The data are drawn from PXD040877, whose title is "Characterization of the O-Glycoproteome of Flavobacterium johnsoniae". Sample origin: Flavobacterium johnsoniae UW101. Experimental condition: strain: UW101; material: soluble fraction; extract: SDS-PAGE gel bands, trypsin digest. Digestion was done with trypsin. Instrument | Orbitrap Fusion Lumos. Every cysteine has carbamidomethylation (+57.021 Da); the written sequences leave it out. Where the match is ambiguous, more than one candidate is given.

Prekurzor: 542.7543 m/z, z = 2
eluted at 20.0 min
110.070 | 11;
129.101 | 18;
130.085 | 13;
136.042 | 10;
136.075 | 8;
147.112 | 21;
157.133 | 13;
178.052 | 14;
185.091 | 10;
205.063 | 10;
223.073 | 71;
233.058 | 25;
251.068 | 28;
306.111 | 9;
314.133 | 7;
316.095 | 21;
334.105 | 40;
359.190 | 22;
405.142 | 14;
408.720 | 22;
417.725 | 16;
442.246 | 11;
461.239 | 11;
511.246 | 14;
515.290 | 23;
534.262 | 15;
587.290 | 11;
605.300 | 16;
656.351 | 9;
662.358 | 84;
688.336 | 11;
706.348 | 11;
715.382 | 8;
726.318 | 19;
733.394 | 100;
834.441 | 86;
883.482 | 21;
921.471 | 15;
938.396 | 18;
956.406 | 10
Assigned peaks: y1 = 147.112, y3 = 359.190, y4 = 515.290, y5 = 662.358, y6 = 733.394, y7 = 834.441, y7^2+ = 417.725, y8 = 921.471, y8^2+ = 461.239, b2 = 251.068, b6 = 726.318, b8 = 938.396, y1-H2O = 129.101, y1-NH3 = 130.085, y6-H2O = 715.382, y7-H2O^2+ = 408.720, b2-H2O = 233.058, b3-H2O = 334.105, b4-H2O = 405.142, a1 = 136.042, a2 = 223.073
Call: M[Dioxidation]STAFRPDK
P(correct): 0.90
Mods: dioxidation on M1
Elemental formula: C45H73N13O16S
Calculated monoisotopic mass: 1083.5019 Da
Precursor error: -7.2 ppm
Share of listed intensity explained: 74%
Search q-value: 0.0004
Stretches of unproven order: P7-D8